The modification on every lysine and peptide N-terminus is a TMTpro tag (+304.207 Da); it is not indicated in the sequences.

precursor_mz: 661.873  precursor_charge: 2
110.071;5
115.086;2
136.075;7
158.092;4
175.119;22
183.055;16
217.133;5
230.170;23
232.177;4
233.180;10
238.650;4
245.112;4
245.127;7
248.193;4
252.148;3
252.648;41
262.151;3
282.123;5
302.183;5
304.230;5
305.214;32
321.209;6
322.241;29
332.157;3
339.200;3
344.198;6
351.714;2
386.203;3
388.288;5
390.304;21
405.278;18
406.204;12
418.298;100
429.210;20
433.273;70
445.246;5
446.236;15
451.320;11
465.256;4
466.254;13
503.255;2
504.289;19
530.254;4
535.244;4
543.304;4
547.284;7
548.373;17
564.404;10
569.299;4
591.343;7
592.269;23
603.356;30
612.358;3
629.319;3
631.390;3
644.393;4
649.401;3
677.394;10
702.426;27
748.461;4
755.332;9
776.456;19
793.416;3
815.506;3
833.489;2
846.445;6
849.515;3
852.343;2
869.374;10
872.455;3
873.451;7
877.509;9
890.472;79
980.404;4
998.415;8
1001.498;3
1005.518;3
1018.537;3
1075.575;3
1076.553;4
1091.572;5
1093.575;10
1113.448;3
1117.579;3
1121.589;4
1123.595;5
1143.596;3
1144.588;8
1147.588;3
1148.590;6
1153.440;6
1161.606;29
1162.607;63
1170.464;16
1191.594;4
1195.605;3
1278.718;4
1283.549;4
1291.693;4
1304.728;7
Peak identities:
175.12  y1
262.15  y2
446.24  y4
547.28  y5
793.42  y7
890.47  y8
433.27  b1
677.39  b3
776.46  b4
877.51  b5
158.09  y1-17
245.13  y2-17
332.16  y3-17
429.21  y4-17
530.25  y5-17
629.32  y6-17
872.46  y8-18
873.45  y8-17
405.28  a1
649.40  a3
849.52  a5
344.20  PFV internal
445.25  PFVT internal
305.21  cleaved tag
Call: QPFVTPSSR
Match probability: 0.99
Also possible: none
Mods: only the fixed ones; Molecular formula: C53[13C]7H96N14[15N]2O17; Explained intensity: 32%; Source protein: Nuclear pore complex protein Nup107 (Nup107, Q8BH74); Position in protein: 61-69; Organism: Mus musculus; Observed mass: 1321.731 Da

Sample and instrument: The sample was obtained from Mus musculus. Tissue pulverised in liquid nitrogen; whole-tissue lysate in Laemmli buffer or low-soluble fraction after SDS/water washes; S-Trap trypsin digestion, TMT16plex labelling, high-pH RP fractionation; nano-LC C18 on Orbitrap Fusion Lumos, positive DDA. Conditions of this sample: strain: C57BL/6J; genotype: wild type; mixed in run: ages 6, 15, 24 and 30 months. Digested with trypsin. The spectra were recorded on Orbitrap Fusion Lumos.